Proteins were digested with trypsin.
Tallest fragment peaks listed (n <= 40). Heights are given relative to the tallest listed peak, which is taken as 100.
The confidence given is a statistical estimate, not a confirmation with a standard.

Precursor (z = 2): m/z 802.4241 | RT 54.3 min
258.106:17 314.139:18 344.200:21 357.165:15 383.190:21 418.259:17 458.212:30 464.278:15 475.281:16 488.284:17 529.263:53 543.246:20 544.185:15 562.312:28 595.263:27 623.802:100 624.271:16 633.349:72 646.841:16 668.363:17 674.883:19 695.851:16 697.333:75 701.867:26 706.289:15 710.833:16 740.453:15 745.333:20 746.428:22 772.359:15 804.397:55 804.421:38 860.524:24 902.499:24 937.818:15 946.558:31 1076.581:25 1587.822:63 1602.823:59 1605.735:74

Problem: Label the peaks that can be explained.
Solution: y7 at 633.349, b6 at 529.263, y10 at 946.558, b5 at 458.212, y6 at 562.312, y8 at 746.428, b8 at 745.333, y4 at 418.259, b3 at 258.106, y5 at 475.281

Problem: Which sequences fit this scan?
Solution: GAEVTAESLLASGAISK (almost certain)

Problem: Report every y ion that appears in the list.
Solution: y4, y5, y6, y7, y8 and y10.